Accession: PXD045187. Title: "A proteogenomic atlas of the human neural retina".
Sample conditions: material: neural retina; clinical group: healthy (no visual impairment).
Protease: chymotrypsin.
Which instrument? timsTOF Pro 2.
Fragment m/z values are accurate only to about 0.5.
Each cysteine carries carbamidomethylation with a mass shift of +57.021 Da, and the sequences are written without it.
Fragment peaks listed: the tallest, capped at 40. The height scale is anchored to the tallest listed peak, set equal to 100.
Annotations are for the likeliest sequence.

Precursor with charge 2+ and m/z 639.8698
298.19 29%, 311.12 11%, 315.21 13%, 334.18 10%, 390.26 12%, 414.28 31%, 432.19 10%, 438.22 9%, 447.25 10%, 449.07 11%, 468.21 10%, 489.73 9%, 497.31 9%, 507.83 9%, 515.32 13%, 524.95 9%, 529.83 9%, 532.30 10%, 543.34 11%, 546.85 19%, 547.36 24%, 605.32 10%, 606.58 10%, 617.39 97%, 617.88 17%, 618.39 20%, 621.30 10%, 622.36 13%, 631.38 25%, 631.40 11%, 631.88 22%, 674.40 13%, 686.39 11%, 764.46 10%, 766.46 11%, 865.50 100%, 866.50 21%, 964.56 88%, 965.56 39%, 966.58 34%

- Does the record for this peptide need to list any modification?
  None to report.

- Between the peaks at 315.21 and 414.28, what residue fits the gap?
  The step is 99.07; valine (V) has residue mass 99.07 and matches it.

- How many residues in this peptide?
  Number of residues: 10.

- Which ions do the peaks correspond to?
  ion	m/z
y5	617.39
y6	764.46
y7	865.50
y8	964.56
y9 2+	546.85
b2	315.21
b3	414.28
b4	515.32
b2-NH3	298.19
b4-H2O	497.31
y7 isotope	866.50
y8 isotope	965.56

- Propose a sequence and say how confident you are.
  WKVTFPVRVF
Confidence: firm, 99%

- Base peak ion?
  The peak at m/z 865.50 is assigned to y7, which represents the last 7 residues (TFPVRVF), charge 1+.